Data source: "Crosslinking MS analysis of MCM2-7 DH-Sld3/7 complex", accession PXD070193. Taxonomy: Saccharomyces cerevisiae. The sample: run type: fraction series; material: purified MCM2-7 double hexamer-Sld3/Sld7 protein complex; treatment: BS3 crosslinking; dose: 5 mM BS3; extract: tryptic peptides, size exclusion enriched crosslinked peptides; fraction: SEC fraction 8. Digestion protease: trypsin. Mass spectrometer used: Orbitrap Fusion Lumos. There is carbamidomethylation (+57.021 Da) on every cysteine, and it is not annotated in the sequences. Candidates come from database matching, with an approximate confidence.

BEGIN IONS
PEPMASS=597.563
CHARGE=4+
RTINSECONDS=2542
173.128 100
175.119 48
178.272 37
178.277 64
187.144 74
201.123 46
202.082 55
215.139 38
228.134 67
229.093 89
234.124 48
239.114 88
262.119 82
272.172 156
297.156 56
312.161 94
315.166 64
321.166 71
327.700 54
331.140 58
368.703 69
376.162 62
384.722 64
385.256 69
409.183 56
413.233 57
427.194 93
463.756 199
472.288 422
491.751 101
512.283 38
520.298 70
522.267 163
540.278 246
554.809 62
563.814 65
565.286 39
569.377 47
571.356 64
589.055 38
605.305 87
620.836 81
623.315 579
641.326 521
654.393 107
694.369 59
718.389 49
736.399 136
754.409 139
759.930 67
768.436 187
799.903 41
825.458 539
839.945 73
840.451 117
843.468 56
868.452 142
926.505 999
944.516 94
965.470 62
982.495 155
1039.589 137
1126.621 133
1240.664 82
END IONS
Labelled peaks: 926.505 y9-H2O; 623.315 b6-H2O; 825.458 y8-H2O; 641.326 b6; 472.288 y4; 540.278 b5; 463.756 y9-H2O++; 768.436 y7-H2O; 522.267 b5-H2O; 272.172 y2; 982.495 b9; 868.452 b8; 754.409 b7; 1039.589 y10-H2O; 736.399 b7-H2O; 1126.621 y11-H2O; 654.393 y6-H2O; 491.751 b9++; 173.128 int(SI-CO); 944.516 y9; 427.194 b4; 229.093 int(NN); 239.114 b2; 262.119 int(NF); 1240.664 y12-H2O; 620.836 y12-H2O++; 187.144 int(IT-CO); 321.166 b6++; 520.298 y10-H2O++; 385.256 y3; 368.703 b7-H2O++; 228.134 y4-NH3++; 563.814 y11-H2O++; 384.722 y7-H2O++; 571.356 y5; 315.166 int(NSI); 376.162 int(NNF); 965.470 b9-NH3; 694.369 y13-H2O++; 413.233 y8-H2O++; 409.183 b4-H2O; 297.156 int(NSI-H2O); 843.468 y8; 202.082 int(NS); 327.700 y6-H2O++; 175.119 y1; 234.124 int(NF-CO); 201.123 int(SI); 565.286 b10++; 215.139 int(IT); 512.283 a5
Candidate: HTTSITINNFNSITGNTVSLPR (secure)
Elemental formula: C102H167N31O35
Explained intensity: 90%
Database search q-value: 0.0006
Source protein: Minichromosome maintenance protein 5 (MCM5, P29496)
Observed mass: 2386.223 Da
Residues whose order the peaks leave open: H1-T2, T3-S4, N11-I13, G15-T17